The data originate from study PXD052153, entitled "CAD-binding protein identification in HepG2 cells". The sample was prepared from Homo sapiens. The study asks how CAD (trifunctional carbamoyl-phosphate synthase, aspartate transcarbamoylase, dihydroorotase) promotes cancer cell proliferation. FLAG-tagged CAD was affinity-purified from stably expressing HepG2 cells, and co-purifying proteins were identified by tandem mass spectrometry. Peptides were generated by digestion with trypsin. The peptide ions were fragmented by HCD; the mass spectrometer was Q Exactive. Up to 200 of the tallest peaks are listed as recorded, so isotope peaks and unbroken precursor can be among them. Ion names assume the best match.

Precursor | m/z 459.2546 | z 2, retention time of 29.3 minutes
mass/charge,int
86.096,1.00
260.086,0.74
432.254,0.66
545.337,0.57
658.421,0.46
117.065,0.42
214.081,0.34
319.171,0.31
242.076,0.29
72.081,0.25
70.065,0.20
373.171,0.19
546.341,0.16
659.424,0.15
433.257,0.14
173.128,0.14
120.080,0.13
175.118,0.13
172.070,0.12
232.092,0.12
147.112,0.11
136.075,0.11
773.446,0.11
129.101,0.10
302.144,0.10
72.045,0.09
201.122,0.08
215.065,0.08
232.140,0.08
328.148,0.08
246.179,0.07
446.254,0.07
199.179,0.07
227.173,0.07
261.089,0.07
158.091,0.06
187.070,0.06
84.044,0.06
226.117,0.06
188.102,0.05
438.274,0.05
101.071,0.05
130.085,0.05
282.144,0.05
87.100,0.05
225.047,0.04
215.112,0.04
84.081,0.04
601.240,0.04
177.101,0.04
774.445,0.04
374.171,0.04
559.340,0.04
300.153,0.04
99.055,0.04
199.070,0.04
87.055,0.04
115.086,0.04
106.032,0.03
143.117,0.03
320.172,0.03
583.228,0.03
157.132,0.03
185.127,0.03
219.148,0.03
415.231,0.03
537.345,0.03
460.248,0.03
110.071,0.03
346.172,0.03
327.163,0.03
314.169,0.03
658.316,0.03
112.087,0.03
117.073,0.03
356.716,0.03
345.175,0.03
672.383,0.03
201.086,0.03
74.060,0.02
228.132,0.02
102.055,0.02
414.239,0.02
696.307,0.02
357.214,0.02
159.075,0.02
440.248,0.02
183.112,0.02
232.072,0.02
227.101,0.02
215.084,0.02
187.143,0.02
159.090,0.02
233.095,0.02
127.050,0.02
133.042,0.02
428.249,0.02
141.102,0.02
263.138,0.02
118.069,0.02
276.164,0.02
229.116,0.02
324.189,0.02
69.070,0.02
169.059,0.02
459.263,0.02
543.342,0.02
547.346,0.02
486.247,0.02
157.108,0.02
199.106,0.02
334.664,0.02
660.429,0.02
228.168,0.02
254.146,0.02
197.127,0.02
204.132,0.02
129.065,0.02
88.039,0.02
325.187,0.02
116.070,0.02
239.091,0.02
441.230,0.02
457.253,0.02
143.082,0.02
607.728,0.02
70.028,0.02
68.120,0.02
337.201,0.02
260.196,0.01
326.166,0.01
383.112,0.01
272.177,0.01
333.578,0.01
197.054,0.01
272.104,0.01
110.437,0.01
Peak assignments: [(175.118, "y1+ +R"), (232.140, "y2+ +G"), (319.171, "y3+ +S"), (432.254, "y4+ +L"), (545.337, "y5+ +L"), (658.421, "y6+ +L"), (773.446, "y7+ +D"), (260.086, "b2+ +(+57.02)-SD"), (373.171, "b3+ +L"), (157.108, "y1-H2O+"), (158.091, "y1-NH3+"), (215.112, "y2-NH3+"), (302.144, "y3-NH3+"), (414.239, "y4-H2O+"), (415.231, "y4-NH3+"), (242.076, "b2-H2O+"), (117.065, "a1+"), (232.092, "a2+"), (345.175, "a3+"), (173.128, "internal-LS-CO"), (183.112, "internal-LS-H2O"), (199.179, "internal-LL-CO"), (201.122, "internal-LS"), (227.173, "internal-LL"), (229.116, "internal-DL"), (86.096, "immonium L/I"), (88.039, "immonium D"), (112.087, "immonium R-NH3"), (87.100, "immonium L/I M+1"), (118.069, "a1+ M+1"), (233.095, "a2+ M+1"), (261.089, "b2+ M+1"), (320.172, "y3+ M+1"), (374.171, "b3+ M+1"), (433.257, "y4+ M+1"), (546.341, "y5+ M+1"), (547.346, "y5+ M+2"), (659.424, "y6+ M+1"), (660.429, "y6+ M+2"), (774.445, "y7+ M+1")]
Call: (+57.02)-SDLLLSGR (0.85)
Modifications: carbamidomethylation on the N-terminus
Molecular formula: C38H68N12O14
Monoisotopic mass: 916.4978 Da
Precursor error: -3.4 ppm
Intensity explained: 62%
Bond coverage: 7 of 7
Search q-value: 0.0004
Protein's organism: Homo sapiens
Measured neutral mass: 916.495 Da
Order not fixed by the main ion series: none